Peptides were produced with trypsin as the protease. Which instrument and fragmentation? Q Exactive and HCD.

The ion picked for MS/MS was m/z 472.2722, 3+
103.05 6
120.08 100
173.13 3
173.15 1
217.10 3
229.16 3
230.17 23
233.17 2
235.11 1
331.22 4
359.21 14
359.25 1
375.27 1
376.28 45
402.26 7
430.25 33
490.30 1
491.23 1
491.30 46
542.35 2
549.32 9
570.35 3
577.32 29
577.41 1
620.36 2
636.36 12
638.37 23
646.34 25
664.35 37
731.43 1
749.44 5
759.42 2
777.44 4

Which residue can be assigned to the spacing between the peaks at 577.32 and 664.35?
The residue matching the gap of 87.03 is serine (S), residue mass 87.03.

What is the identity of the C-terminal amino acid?
It is lysine (K).

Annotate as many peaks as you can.
m/z 376.28: y1 +K(+229.16)
m/z 491.30: y2 +D
m/z 638.37: y3 +F
m/z 359.21: b1 +(+229.16)-E
m/z 430.25: b2 +A
m/z 577.32: b3 +F
m/z 664.35: b4 +S
m/z 777.44: b5 +L
m/z 359.25: y1-NH3
m/z 620.36: y3-H2O
m/z 646.34: b4-H2O
m/z 759.42: b5-H2O
m/z 331.22: a1
m/z 402.26: a2
m/z 549.32: a3
m/z 636.36: a4
m/z 749.44: a5
m/z 217.10: FS-H2O internal
m/z 235.11: FS internal
m/z 120.08: F immonium
m/z 230.17: tag ion

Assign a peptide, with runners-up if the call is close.
(+229.16)-EAFSLFDK(+229.16) - 99%

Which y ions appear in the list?
y1, y2 and y3.